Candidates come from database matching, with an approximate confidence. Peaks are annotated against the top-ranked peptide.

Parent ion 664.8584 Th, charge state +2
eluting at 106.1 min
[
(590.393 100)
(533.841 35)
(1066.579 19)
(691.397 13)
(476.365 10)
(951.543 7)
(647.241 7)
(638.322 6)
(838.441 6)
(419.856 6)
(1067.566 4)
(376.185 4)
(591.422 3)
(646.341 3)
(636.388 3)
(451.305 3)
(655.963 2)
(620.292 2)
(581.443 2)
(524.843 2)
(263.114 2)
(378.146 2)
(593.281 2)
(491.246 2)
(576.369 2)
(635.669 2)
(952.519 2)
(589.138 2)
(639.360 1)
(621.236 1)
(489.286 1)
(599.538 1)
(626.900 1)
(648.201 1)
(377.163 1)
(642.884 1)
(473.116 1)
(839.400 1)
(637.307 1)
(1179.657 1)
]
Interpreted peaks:
491.246 → y4
638.322 → y5
691.397 → b4
838.441 → b5
951.543 → b6
1066.579 → b7
1179.657 → b8
376.185 → int. FLD
1067.566 → b7 iso1
Suggested sequence: [+304.2071]-DTGIFLDLM
Confidence in the match: 99%
Could also be: none close
Modifications: a TMTpro tag on the N-terminus
Theoretical neutral mass: 1327.7018 Da
Share of listed intensity explained: 23%
Bonds covered: 5 of 8
Observed mass: 1327.702 Da
Specificity: one end was not made by the enzyme

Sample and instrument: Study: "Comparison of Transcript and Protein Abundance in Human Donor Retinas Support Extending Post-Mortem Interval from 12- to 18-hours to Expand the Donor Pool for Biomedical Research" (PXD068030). The sample analysed here came from Homo sapiens. Sample details: material: retina (macular punch inferior to fovea); mixed in multiplex: post-mortem interval 12 h and 18 h, 7 donors; fraction: high pH fraction 25% acetonitrile. Digestion enzyme: trypsin. Instrument: Orbitrap Eclipse (fragmentation by CID).